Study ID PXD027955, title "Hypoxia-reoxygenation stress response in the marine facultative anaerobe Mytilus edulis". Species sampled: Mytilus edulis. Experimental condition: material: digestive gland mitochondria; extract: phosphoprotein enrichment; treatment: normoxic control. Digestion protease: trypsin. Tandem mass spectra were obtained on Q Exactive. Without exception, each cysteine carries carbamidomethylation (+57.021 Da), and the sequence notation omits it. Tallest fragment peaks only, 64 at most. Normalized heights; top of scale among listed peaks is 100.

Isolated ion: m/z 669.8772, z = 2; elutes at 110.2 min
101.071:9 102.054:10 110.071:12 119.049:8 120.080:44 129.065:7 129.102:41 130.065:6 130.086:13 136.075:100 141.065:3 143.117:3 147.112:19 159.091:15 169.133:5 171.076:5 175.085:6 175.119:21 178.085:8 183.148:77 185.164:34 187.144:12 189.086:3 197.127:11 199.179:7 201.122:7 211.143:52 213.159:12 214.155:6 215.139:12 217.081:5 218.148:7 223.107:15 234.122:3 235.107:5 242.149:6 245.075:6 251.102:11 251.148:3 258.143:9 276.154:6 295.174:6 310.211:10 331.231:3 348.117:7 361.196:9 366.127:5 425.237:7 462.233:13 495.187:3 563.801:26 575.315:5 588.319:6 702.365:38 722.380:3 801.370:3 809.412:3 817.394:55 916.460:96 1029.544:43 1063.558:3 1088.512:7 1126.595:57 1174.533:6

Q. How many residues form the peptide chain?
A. Number of residues: 11.

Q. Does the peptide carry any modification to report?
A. No, none.

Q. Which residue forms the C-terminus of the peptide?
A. Arginine, i.e. R.

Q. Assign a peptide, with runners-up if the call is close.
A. VLPLVDNNIWR
Estimated probability: 0.99

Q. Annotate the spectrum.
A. 916.460 (y7) | 1126.595 (y9) | 817.394 (y6) | 1029.544 (y8) | 702.365 (y5) | 185.164 (a2) | 563.801 (y9^2) | 175.119 (y1) | 159.091 (immonium W) | 213.159 (b2) | 310.211 (b3) | 361.196 (y2) | 425.237 (internal PLVD) | 588.319 (y4)

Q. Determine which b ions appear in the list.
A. b2 and b3.

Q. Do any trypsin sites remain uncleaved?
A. Missed sites: 0.